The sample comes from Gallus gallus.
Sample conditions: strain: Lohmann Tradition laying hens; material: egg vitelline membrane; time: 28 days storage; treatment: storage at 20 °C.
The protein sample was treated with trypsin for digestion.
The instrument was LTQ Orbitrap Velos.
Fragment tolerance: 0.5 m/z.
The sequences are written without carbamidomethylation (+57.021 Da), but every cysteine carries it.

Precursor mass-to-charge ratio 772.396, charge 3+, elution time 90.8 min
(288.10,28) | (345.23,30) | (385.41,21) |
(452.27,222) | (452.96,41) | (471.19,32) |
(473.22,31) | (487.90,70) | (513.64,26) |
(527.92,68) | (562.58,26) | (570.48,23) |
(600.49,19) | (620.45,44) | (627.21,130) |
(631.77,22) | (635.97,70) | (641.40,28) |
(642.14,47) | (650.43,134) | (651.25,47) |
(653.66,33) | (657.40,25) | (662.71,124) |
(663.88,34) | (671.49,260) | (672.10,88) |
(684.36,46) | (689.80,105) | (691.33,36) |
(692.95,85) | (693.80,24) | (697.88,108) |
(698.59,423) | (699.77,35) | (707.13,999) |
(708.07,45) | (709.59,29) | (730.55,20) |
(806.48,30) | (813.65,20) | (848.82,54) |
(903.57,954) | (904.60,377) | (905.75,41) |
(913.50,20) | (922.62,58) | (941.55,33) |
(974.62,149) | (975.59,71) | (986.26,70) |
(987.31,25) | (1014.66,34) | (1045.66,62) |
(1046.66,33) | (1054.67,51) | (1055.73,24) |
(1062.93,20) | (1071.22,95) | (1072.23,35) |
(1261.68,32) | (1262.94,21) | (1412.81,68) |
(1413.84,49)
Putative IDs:
- RIDLSNNQISEAAPDAFQGLR | very high
Calculated mass: 2314.1666 Da | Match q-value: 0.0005 | Organism: Gallus gallus
Fragment matches: y3 = 345.23, b3 = 385.41, y8²⁺ = 452.27, y9²⁺ = 487.90, b9²⁺ = 527.92, y5 = 620.45, b11-H2O²⁺ = 627.21, b11²⁺ = 635.97, b12-H2O²⁺ = 662.71, b12²⁺ or a6 = 671.49, b13-H2O²⁺ = 697.88, b13²⁺ = 707.13, y7 = 806.48, b7 = 813.65, y8 = 903.57, y8 isotope = 904.60, b8 = 941.55, y9 = 974.62, y9 isotope = 975.59, b18²⁺ = 986.26, y10 = 1045.66, y10 isotope = 1046.66, b9 = 1054.67, b9 isotope = 1055.73, b20²⁺ or y20-H2O²⁺ = 1071.22, y12 = 1261.68, b13 = 1412.81, b13 isotope = 1413.84